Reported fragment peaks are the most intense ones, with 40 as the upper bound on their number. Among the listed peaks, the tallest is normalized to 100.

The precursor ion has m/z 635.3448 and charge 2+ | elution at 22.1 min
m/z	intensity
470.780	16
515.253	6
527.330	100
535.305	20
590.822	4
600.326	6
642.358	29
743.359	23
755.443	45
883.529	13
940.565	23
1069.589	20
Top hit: AEEGKLDPVVGR (99%)
Formula: C54H92N16O19; Error: +2.0 ppm; Intensity explained: 98%; Cleavage: one end was not made by the enzyme
Annotated peaks: 527.33 y5, 642.36 y6, 755.44 y7, 883.53 y8, 940.57 y9, 470.78 y9 2+, 1069.59 y10, 535.31 y10 2+, 515.25 b5, 743.36 b7, 590.82 y11-H2O 2+

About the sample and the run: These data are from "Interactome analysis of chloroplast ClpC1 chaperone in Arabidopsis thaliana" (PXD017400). The sample is from Arabidopsis thaliana. Recorded for this sample: material: rosette leaf, StrepTactin affinity eluate. Cleavage enzyme: trypsin. The experiment used Q Exactive as its mass spectrometer.